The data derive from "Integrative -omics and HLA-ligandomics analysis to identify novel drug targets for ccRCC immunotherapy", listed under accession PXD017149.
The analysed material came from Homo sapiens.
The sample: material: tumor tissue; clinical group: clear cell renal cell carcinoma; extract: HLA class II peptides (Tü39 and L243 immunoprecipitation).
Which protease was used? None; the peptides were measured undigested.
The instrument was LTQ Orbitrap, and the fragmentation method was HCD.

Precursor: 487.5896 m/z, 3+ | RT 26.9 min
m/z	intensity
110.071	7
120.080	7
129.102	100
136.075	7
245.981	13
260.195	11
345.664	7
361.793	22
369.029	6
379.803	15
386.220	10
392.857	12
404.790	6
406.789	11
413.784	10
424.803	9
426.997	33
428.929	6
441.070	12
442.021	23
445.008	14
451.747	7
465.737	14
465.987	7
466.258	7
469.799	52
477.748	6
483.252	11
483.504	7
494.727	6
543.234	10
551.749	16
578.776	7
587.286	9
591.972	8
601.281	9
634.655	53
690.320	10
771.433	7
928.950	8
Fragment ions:
y2: 260.195
b5++: 345.664
y7++: 386.220
b8++: 494.727
b9-NH3++: 543.234
b9++: 551.749
b10++: 601.281
b5: 690.320
y7: 771.433
Potential peptides:
- M[+15.9949]RKEEPSNNVKL (good)
Modifications: oxidation on M1
Molecular formula: C60H105N19O21S
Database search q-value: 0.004
From protein: Importin subunit beta-1 (KPNB1, Q14974)
Location: 181-192
Order not shown by the fragments: M1-E5, P6-N8, K11-L12